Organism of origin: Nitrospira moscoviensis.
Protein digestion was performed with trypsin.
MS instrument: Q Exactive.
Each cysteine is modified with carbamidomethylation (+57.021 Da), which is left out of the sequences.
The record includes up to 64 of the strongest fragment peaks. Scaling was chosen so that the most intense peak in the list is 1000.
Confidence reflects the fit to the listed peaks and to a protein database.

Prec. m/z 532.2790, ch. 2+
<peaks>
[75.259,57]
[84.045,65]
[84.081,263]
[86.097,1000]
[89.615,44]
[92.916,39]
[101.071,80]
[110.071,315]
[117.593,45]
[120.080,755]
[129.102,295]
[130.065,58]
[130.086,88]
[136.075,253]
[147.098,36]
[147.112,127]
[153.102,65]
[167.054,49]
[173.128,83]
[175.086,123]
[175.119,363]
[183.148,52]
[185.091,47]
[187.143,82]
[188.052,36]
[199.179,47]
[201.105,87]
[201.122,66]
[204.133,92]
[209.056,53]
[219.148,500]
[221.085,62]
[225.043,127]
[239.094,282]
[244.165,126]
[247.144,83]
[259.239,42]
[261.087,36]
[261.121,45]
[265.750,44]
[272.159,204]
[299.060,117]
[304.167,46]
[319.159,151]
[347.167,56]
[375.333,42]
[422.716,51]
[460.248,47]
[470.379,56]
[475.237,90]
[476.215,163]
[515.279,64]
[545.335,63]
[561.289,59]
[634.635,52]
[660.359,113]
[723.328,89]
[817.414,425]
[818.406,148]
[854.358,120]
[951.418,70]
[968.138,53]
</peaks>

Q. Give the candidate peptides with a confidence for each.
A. FVGAQTLGDR (high)

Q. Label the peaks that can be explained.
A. 84.045: immonium Q-17 | 86.097: immonium L/I | 101.071: immonium Q | 120.080: immonium F | 175.119: y1 | 219.148: a2 | 247.144: b2 | 272.159: internal TLG | 304.167: b3 | 347.167: y3 | 460.248: y4 | 561.289: y5 | 817.414: y8

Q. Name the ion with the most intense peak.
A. You are looking at immonium L/I at m/z 86.097, which corresponds to the immonium ion of leucine or isoleucine.

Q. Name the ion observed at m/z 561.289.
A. Peak at m/z 561.289, assigned y5: the last 5 residues (TLGDR), charge 1+.